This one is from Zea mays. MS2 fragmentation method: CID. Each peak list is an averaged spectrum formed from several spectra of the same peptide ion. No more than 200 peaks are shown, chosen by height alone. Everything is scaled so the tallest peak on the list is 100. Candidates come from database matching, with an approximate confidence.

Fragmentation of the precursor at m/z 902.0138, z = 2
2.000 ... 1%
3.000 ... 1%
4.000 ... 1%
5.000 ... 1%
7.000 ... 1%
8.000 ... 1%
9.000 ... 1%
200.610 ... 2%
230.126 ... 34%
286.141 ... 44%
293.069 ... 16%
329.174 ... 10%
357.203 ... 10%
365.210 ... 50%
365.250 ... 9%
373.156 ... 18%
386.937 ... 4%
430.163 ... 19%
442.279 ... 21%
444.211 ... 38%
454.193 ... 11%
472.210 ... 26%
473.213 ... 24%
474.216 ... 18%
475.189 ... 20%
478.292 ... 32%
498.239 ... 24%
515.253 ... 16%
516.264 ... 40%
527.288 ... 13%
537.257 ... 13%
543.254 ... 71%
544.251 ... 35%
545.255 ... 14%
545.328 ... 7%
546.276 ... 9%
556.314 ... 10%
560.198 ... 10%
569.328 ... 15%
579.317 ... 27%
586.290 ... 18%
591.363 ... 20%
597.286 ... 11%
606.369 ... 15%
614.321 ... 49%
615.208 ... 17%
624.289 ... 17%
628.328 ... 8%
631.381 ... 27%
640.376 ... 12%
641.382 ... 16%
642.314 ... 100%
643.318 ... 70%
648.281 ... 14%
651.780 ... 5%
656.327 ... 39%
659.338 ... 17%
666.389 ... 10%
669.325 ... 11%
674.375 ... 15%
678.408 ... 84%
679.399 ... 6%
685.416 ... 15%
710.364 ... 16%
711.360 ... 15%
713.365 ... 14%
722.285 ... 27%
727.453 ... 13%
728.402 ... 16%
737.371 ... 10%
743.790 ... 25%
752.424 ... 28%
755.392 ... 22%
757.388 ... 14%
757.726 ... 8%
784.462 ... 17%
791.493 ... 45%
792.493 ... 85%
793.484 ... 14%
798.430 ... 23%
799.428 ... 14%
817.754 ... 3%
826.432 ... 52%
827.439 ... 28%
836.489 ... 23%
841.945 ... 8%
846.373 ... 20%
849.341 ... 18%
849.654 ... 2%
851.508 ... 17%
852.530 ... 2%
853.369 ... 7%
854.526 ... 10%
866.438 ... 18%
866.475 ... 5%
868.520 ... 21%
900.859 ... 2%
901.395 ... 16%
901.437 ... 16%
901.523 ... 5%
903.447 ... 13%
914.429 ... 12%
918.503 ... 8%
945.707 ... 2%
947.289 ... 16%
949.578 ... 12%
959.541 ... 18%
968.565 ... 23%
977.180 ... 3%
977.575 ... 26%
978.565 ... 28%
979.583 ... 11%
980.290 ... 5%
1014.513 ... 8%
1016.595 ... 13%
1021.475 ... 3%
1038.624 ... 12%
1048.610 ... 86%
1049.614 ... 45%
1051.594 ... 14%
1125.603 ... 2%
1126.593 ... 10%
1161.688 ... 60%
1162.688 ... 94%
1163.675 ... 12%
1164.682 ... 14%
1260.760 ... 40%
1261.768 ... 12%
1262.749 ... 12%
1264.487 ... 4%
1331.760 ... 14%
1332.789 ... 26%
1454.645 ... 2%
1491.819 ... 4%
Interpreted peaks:
ion	m/z
b3	286.141
y3	365.210
a4	444.211
b4-H2O	454.193
b4	472.210
y4	478.292
a5	515.253
b5	543.254
b5 isotope	544.251
b5 2nd isotope	545.255
y5	591.363
a6	614.321
b6-H2O	624.289
b6	642.314
b6 isotope	643.318
y12++	666.389
y6	678.408
b7-H2O	737.371
b7	755.392
y7	791.493
a8	798.430
a8 isotope	799.428
b8	826.432
b8 isotope	827.439
y8-H2O	959.541
y8	977.575
y8 isotope	978.565
y8 2nd isotope	979.583
y9	1048.610
y9 isotope	1049.614
b10	1125.603
y10	1161.688
y11	1260.760
y11 isotope	1261.768
y12	1331.760
b14-H2O	1491.819
Sequence: DGIWAVLAWLSIIAFK
How sure: 0.99
Monoisotopic mass: 1802.0131 Da
Matched intensity: 46%
Backbone bonds with an ion: 11 of 15